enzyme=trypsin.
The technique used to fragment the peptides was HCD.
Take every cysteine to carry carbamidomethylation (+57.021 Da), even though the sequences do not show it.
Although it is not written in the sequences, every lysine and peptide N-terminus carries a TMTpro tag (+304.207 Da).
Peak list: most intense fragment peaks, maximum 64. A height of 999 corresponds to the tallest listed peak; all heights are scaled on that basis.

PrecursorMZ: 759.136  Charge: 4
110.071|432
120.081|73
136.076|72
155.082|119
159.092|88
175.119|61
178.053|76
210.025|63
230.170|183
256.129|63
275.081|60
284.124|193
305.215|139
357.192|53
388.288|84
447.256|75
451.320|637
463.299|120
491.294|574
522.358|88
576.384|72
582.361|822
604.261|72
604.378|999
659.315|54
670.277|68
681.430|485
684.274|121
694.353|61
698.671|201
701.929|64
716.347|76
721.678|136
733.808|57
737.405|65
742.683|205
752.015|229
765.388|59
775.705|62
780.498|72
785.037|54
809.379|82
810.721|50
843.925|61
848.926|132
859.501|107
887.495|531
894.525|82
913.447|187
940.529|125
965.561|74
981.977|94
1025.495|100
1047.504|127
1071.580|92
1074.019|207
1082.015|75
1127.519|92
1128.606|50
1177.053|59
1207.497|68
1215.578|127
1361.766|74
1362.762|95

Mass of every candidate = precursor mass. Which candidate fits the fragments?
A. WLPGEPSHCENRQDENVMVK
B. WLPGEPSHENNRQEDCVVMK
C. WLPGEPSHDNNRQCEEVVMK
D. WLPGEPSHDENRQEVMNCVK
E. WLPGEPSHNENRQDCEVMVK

Answer: B

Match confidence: 99%
Labelled peaks:
| m/z | ion |
|---|---|
| 451.320 | y1 |
| 582.361 | y2 |
| 681.430 | y3 |
| 780.498 | y4 |
| 940.529 | y5 |
| 848.926 | y11^2 |
| 913.447 | y12^2 |
| 981.977 | y13^2 |
| 1025.495 | y14^2 |
| 1074.019 | y15^2 |
| 716.347 | y15^3 |
| 1215.578 | y18^2 |
| 810.721 | y18^3 |
| 491.294 | b1 |
| 604.378 | b2 |
| 887.495 | b5 |
| 1071.580 | b7 |
| 1047.504 | b15^2 |
| 698.671 | b15^3 |
| 1127.519 | b16^2 |
| 752.015 | b16^3 |
| 1177.053 | b17^2 |
| 785.037 | b17^3 |
| 463.299 | a1 |
| 576.384 | a2 |
| 859.501 | a5 |
| 155.082 | internal-PG |
| 284.124 | internal-PGE |
| 110.071 | imm. H |
| 159.092 | imm. W |
| 305.215 | tag ion |